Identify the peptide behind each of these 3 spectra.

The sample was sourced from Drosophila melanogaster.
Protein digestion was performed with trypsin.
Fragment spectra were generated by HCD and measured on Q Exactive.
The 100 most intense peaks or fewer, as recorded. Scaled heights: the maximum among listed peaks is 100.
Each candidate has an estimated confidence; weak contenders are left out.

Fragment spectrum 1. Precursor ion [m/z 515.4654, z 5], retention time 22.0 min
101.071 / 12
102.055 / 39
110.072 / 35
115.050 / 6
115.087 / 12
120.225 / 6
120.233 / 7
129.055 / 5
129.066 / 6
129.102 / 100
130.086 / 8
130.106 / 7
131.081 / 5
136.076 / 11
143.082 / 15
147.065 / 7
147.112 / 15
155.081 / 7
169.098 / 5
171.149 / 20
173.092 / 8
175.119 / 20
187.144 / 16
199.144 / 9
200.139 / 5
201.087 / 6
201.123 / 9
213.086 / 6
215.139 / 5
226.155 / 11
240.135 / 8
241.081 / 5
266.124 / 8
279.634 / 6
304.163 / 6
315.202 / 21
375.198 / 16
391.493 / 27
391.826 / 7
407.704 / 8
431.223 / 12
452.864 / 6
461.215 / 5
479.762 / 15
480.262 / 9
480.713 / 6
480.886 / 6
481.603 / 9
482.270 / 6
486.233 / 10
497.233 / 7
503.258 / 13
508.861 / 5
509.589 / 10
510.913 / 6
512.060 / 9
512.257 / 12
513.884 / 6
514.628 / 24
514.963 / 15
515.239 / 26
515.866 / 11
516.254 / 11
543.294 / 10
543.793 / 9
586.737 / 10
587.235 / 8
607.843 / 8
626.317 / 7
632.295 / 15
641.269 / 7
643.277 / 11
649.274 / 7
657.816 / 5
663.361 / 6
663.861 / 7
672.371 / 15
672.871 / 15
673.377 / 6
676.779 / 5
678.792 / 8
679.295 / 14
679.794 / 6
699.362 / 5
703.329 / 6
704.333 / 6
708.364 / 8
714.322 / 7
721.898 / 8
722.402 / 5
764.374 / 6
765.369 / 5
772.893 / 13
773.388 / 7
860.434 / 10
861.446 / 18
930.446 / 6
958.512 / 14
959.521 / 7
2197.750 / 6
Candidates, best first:
* KSADKEN[Deamidated]GVVEEEAKPSTETKPAK (prob. 0.85)
* something unlisted (prob. 0.15)
Formula: C108H181N29O43 | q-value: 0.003
Peak identities: 102.055 (immonium E); 129.102 (y_1-H2O+); 130.086 (y_1-NH3+); 130.106 (y_1-H2O+ isotope); 147.112 (y_1+); 200.139 (y_2-H2O+); 201.123 (y_2-NH3+); 315.202 (y_3+); 479.762 (y_9++); 480.262 (y_9++ isotope); 512.060 (parent-NH3^5); 512.257 (parent-NH3^5 isotope); 699.362 (y_13-H2O++); 708.364 (y_13++); 764.374 (y_14-NH3++); 772.893 (y_14++); 773.388 (y_14++ isotope); 930.446 (b_9+); 958.512 (y_9+); 959.521 (y_9+ isotope)

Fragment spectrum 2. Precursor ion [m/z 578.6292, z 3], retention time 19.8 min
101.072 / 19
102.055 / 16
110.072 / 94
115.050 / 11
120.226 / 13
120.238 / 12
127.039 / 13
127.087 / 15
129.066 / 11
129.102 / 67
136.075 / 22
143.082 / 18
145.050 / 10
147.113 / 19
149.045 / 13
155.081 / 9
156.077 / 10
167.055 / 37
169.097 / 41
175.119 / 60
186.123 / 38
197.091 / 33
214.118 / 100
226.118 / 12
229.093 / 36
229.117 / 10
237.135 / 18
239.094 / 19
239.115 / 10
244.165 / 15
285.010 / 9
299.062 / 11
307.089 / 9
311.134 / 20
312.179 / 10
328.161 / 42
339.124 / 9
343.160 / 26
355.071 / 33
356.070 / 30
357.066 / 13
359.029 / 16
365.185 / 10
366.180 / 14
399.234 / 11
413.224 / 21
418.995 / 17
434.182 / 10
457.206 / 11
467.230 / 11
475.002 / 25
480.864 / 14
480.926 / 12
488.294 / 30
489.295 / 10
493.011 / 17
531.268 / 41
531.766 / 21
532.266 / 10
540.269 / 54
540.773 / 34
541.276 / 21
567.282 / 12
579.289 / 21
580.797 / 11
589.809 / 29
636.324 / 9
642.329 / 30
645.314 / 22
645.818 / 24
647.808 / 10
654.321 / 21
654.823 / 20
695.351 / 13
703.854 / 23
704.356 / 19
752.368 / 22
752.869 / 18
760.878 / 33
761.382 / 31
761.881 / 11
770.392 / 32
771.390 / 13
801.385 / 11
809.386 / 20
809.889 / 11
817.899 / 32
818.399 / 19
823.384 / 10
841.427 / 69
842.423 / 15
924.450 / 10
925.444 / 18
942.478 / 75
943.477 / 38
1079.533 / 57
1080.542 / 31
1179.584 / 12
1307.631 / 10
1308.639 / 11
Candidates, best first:
* VNNVEVHTAQTQTHR (prob. 0.99)
Formula: C71H116N26O25 | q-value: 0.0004
Peak identities: 101.072 (immonium Q); 102.055 (immonium E); 110.072 (immonium H); 175.119 (y_1+); 186.123 (a_2+); 197.091 (b_2-NH3+); 214.118 (b_2+); 229.093 (NN internal); 229.117 (VE internal); 237.135 (VH internal); 239.115 (HT internal); 311.134 (b_3-NH3+); 312.179 (y_2+); 328.161 (b_3+); 343.160 (NVE internal); 413.224 (y_3+); 457.206 (NNVE internal); 531.268 (y_9-H2O++); 531.766 (y_9-H2O++ isotope); 532.266 (y_9-H2O++ 2nd isotope); 540.269 (y_9++); 540.773 (y_9++ isotope); 541.276 (y_9++ 2nd isotope); 580.797 (y_10-H2O++); 589.809 (y_10++); 642.329 (y_5+); 645.314 (y_11-H2O++); 645.818 (y_11-NH3++); 654.321 (y_11++); 654.823 (y_11++ isotope); 695.351 (y_12-NH3++); 703.854 (y_12++); 704.356 (y_12++ isotope); 752.368 (y_6-H2O+); 760.878 (y_13++); 761.382 (y_13++ isotope); 761.881 (y_13++ 2nd isotope); 770.392 (y_6+); 771.390 (y_6+ isotope); 809.386 (y_14-NH3++); 809.889 (y_14-NH3++ isotope); 817.899 (y_14++); 818.399 (y_14++ isotope); 841.427 (y_7+); 842.423 (y_7+ isotope); 924.450 (y_8-H2O+); 925.444 (y_8-NH3+); 942.478 (y_8+); 943.477 (y_8+ isotope); 1079.533 (y_9+); 1080.542 (y_9+ isotope); 1307.631 (y_11+); 1308.639 (y_11+ isotope)

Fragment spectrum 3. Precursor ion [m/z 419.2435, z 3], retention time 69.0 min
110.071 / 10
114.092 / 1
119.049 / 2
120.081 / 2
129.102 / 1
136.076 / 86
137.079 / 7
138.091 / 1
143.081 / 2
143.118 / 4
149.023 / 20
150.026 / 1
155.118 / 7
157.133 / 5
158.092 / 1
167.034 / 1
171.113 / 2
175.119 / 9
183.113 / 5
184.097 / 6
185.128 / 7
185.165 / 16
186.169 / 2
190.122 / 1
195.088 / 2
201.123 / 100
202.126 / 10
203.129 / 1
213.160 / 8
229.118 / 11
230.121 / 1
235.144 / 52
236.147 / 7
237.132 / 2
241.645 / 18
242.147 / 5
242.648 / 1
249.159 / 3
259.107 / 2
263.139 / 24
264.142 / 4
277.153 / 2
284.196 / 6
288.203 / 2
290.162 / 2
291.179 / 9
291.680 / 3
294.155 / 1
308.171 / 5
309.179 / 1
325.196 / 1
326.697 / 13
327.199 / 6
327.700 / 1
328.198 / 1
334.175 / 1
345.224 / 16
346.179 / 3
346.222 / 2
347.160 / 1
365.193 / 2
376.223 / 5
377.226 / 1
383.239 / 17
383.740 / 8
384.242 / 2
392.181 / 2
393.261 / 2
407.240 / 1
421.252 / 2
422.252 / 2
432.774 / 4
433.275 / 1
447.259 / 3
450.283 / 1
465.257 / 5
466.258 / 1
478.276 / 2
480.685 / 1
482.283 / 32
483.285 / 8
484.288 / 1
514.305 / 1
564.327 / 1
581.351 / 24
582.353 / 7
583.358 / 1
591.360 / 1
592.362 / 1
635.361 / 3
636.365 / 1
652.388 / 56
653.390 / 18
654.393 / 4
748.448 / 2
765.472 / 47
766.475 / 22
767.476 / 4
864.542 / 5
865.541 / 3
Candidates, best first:
* N[Deamidated]LYVIAVHGIR (prob. 0.98)
Formula: C58H94N16O15 | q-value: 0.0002
Peak identities: 110.071 (immonium H); 136.076 (immonium Y); 137.079 (immonium Y isotope); 143.118 (AV-CO internal); 157.133 (IA-CO internal); 158.092 (y_1-NH3+); 171.113 (AV internal); 175.119 (y_1+); 185.128 (IA internal); 185.165 (VI-CO internal); 186.169 (VI-CO internal isotope); 195.088 (HG internal); 201.123 (a_2+); 202.126 (a_2+ isotope); 203.129 (a_2+ 2nd isotope); 213.160 (VI internal); 229.118 (b_2+); 230.121 (b_2+ isotope); 235.144 (YV-CO internal); 236.147 (YV-CO internal isotope); 237.132 (VH internal); 241.645 (y_4++); 242.147 (y_4++ isotope); 242.648 (y_4++ 2nd isotope); 249.159 (LY-CO internal); 263.139 (YV internal); 264.142 (YV internal isotope); 277.153 (LY internal); 284.196 (VIA internal); 288.203 (y_2+); 291.179 (y_5++); 291.680 (y_5++ isotope); 294.155 (VHG internal); 308.171 (AVH internal); 326.697 (y_6++); 327.199 (y_6++ isotope); 327.700 (y_6++ 2nd isotope); 345.224 (y_3+); 365.193 (AVHG internal); 376.223 (LYV internal); 377.226 (LYV internal isotope); 383.239 (y_7++); 383.740 (y_7++ isotope); 384.242 (y_7++ 2nd isotope); 392.181 (b_3+); 407.240 (VHGI internal); 421.252 (IAVH internal); 432.774 (y_8++); 433.275 (y_8++ isotope); 447.259 (YVIA internal); 465.257 (y_4-NH3+); 466.258 (y_4-NH3+ isotope); 482.283 (y_4+); 483.285 (y_4+ isotope); 484.288 (y_4+ 2nd isotope); 514.305 (y_9++); 564.327 (y_5-NH3+); 581.351 (y_5+); 582.353 (y_5+ isotope); 583.358 (y_5+ 2nd isotope); 635.361 (y_6-NH3+); 636.365 (y_6-NH3+ isotope); 652.388 (y_6+); 653.390 (y_6+ isotope); 654.393 (y_6+ 2nd isotope); 748.448 (y_7-NH3+); 765.472 (y_7+); 766.475 (y_7+ isotope); 767.476 (y_7+ 2nd isotope); 864.542 (y_8+); 865.541 (y_8+ isotope)